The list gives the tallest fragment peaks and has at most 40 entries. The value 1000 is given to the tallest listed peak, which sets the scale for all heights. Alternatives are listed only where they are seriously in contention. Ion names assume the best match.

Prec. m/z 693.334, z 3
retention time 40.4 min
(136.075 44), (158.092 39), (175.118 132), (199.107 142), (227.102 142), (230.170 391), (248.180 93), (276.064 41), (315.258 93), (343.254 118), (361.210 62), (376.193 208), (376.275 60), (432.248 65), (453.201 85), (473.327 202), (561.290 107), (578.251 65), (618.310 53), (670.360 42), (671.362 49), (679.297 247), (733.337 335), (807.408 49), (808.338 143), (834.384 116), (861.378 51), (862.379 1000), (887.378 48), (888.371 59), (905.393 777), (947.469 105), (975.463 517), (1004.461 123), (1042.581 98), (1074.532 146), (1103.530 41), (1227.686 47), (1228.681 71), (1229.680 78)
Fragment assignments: 158.092 -> y1-17, 175.118 -> y1, 199.107 -> PE-28 internal, 227.102 -> PE internal, 230.170 -> whole tag, 361.210 -> b1, 376.193 -> y3, 432.248 -> b2, 453.201 -> y8^2+, 561.290 -> b3, 578.251 -> y5, 618.310 -> b4, 679.297 -> y6, 733.337 -> b5, 808.338 -> y7, 834.384 -> a6, 862.379 -> b6, 887.378 -> y8-18, 888.371 -> y8-17, 905.393 -> y8, 947.469 -> a7, 975.463 -> b7, 1004.461 -> y9, 1074.532 -> b8, 1103.530 -> y10
Call: [TMT6plex]-MAEGDELVVPETSDNSR
Confidence: secure
Competing matches: none close
Modified residues: a TMT 6/10/11-plex tag on the N-terminus | Calculated monoisotopic mass: 2076.9837 Da | Intensity explained: 82% | Organism: Homo sapiens | Observed mass: 2076.980 Da | Order not shown by the fragments: S13-D14, N15-S16

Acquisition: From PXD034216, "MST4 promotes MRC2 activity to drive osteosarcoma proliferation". This one is from Homo sapiens. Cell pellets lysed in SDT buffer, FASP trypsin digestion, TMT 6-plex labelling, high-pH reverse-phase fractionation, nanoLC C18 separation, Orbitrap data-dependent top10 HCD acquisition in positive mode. Recorded for this sample: strain: SaOS-2; material: osteosarcoma cells; tmt mix: MST4 overexpression and empty vector control, three replicates each. The peptides come from proteins digested with trypsin. The spectra come from Orbitrap Fusion, and fragmentation was by HCD.